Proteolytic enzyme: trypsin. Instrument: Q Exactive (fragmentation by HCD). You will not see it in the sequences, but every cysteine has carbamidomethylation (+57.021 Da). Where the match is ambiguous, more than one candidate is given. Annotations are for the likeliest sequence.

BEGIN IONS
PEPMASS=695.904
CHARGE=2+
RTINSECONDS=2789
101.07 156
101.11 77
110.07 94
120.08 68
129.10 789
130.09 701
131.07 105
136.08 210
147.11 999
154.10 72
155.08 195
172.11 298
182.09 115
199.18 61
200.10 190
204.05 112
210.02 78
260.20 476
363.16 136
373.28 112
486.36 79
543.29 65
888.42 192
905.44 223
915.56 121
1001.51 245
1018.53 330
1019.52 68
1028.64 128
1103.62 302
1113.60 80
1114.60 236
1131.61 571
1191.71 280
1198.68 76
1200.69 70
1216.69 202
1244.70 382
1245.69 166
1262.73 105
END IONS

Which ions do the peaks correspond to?
147.11 = y1 +K, 260.20 = y2 +L, 373.28 = y3 +L, 486.36 = y4 +L, 915.56 = y8, 1028.64 = y9 +I, 1191.71 = y10 +Y, 200.10 = b2 +QA, 363.16 = b3 +Y, 905.44 = b8, 1018.53 = b9 +L, 1131.61 = b10 +L, 1244.70 = b11 +L, 129.10 = y1-H2O, 130.09 = y1-NH3, 182.09 = b2-H2O, 888.42 = b8-NH3, 1001.51 = b9-NH3, 1113.60 = b10-H2O, 101.07 = a1, 172.11 = a2, 1103.62 = a10, 1216.69 = a11, 101.11 = imm. K, 136.08 = imm. Y

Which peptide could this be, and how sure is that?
{"QAYISRGELLLK": "99%"}

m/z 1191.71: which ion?
What appears at m/z 1191.71 is y10, namely the last 10 residues (YISRGELLLK), charge 1+.

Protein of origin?
Protein O-mannosyl-transferase TMTC3 (TMTC3, Q6ZXV5), residues 564 to 575.